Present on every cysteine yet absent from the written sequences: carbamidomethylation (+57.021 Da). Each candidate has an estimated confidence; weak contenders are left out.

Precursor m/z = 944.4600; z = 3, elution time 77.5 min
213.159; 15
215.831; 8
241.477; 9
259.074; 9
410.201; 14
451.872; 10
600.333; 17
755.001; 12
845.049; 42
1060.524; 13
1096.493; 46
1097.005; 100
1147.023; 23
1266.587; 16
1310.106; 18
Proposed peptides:
- LVSPAATPYDAEKAGTEAENSEPVEGAK	0.60
Measured neutral mass: 2830.358 Da
Peaks accounted for: {"b2": 213.159, "y6": 600.333, "y21++": 1096.493, "y22++": 1147.023, "y25++": 1266.587, "y26++": 1310.106}

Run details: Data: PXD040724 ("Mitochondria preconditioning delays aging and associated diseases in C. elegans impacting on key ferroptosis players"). organism=Caenorhabditis elegans. Recorded for this sample: material: whole worms; extract: tryptic digest of worm lysate. Digestion was done with trypsin. The mass spectrometer was Q Exactive.